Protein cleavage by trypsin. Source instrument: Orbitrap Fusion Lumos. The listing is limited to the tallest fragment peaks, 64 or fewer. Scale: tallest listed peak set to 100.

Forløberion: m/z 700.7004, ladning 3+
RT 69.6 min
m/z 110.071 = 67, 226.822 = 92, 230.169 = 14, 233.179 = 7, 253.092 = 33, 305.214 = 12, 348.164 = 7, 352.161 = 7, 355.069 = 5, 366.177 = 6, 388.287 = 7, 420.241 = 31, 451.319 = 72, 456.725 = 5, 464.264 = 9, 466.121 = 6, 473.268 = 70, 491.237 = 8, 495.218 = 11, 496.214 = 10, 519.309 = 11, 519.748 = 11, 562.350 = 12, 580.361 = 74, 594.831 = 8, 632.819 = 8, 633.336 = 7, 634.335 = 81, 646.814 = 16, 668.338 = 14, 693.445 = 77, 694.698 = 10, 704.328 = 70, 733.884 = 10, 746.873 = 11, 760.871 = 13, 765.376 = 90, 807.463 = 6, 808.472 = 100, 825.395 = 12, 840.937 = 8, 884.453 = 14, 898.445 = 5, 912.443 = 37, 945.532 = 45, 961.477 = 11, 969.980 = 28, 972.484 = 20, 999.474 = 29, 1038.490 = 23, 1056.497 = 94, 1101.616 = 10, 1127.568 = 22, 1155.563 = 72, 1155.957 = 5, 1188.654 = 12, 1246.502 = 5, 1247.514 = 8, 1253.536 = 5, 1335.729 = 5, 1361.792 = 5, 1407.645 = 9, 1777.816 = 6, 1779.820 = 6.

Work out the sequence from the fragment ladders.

Precursor: m/z 700.7004; charge: 3+; neutral mass: 2099.079 Da.

Reading the y ions from the C-terminus, with water plus a proton (19.018) as the start:
y1 451.319: +432.301 = K(+304.21)
y2 580.361: +129.042 = E
y3 693.445: +113.084 = L/I
y4 808.472: +115.027 = D
y5 945.532: +137.060 = H
y 1101.616: +156.084 = possibly R, or G + V
y 1188.654: +87.038 = S
y 1335.729: +147.075 = F
The last y ion falls 764.36 short of MH+, which corresponds to a gap that this step does not resolve

Take a proton (1.007) as the start and read the b series from the N-terminus:
b1 420.241: +419.234 = D with the terminal +304.21
b2 519.309: +99.068 = V
b3 634.335: +115.026 = D
b4 765.376: +131.041 = M
b5 912.443: +147.067 = F
b6 999.474: +87.031 = S
b7 1056.497: +57.023 = G
b8 1155.563: +99.066 = V
b10 1407.645: +252.082 = possibly D + H
Whole peptide (MH+, less water) minus the last b ion: 674.43 = a gap that this step does not resolve

Peptide match (tmtpro)-DVDMFSGVHDIEK(tmtpro); calc. mass 2099.085 Da. The mass differences alone cannot distinguish L from I.

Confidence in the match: high
Assignments:
451.319,y1
580.361,y2
693.445,y3
808.472,y4
945.532,y5
473.268,y5^2
1101.616,y7
1188.654,y8
594.831,y8^2
1335.729,y9
733.884,y10^2
840.937,y12^2
420.241,b1
519.309,b2
634.335,b3
765.376,b4
912.443,b5
999.474,b6
1056.497,b7
1155.563,b8
646.814,b9^2
1407.645,b10
704.328,b10^2
760.871,b11^2
825.395,b12^2
562.350,y2-18
464.264,y5-18^2
1038.490,b7-18
884.453,a5
1127.568,a8
694.698,p-18^3
253.092,internal-HD
352.161,internal-VHD
366.177,internal-HDI
495.218,internal-HDIE
110.071,immonium H
305.214,tag ion